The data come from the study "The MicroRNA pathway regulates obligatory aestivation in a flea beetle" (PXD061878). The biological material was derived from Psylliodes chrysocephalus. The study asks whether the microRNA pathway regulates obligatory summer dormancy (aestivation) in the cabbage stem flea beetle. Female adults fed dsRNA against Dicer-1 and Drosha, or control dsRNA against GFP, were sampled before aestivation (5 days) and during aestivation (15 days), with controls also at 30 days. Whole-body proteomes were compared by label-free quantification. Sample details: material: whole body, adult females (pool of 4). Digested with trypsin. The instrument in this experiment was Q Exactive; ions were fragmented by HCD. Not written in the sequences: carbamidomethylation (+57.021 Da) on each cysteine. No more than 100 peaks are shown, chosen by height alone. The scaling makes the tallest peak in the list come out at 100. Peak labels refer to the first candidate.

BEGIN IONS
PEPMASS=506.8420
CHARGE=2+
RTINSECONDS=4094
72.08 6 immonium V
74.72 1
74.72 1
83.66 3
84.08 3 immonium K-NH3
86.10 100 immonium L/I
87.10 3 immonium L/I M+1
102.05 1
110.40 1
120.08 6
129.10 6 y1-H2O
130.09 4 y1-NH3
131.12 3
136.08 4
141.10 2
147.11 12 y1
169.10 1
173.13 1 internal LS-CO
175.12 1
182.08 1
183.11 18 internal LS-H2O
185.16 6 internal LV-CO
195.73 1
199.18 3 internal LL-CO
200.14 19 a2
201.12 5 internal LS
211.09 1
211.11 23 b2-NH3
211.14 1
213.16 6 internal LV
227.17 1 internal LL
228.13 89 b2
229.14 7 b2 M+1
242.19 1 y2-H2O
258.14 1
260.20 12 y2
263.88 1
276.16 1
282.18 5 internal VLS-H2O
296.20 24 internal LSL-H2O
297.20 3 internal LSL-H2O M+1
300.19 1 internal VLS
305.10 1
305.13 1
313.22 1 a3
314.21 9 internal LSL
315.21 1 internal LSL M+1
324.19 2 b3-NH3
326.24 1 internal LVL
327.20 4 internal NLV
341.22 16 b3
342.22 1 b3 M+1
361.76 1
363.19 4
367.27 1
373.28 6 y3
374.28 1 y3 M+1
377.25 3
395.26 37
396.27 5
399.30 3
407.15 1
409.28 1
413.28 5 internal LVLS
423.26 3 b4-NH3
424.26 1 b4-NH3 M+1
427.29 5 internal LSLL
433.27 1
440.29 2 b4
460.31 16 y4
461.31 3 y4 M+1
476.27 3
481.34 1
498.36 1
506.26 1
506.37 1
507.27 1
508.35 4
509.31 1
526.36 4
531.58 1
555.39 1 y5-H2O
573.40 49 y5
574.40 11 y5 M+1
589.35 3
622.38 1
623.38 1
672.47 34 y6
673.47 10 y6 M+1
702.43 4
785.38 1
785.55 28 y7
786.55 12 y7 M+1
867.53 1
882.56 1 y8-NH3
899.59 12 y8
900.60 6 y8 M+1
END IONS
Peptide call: LNLVLSLLK (99%)
Modified residues: none
Precursor error: +0.2 ppm
Backbone bonds with an ion: 8 of 8
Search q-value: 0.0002
Organism: Psylliodes chrysocephalus
Measured neutral mass: 1011.669 Da
Stretches of unproven order: none